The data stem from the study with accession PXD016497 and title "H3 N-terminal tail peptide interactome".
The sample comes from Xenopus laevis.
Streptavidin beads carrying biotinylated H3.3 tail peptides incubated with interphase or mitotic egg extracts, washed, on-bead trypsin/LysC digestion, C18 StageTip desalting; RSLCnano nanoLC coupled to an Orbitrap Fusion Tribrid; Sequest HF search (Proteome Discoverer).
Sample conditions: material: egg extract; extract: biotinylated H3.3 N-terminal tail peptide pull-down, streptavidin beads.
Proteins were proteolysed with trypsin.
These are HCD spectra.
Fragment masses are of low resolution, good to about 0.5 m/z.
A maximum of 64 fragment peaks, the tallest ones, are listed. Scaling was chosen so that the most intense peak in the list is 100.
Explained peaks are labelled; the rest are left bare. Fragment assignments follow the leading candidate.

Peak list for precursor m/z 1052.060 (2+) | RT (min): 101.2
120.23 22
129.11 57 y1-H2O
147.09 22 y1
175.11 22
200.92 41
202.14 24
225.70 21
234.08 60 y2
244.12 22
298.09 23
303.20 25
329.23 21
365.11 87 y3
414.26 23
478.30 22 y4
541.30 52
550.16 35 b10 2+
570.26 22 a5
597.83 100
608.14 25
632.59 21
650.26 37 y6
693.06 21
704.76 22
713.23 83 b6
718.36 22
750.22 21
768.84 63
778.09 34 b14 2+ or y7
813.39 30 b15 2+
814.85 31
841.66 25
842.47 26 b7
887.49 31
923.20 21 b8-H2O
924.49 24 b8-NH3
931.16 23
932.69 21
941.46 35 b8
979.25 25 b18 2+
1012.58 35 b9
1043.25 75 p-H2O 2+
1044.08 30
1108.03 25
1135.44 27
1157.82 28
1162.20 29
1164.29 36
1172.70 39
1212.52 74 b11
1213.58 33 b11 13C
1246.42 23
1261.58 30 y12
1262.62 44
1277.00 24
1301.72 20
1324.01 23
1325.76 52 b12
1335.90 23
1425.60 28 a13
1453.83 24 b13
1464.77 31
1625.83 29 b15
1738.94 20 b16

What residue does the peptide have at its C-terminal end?
Lysine, symbol K.

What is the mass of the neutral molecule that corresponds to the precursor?
The value is 2102.105 Da, the product of (m/z − 1.00728) and 2.

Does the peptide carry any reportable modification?
Nope.

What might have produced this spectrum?
NLRDVDEVASLLQTAIMSK (0.99)

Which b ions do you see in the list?
b6, b7, b8, b9, b10, b11, b12, b13, b15, b16 and b18.

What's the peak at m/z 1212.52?
Ion: b11. m/z: 1212.52. Corresponds to the first 11 residues (NLRDVDEVASL), charge 1+.

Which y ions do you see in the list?
y1, y2, y3, y4, y6 and y12.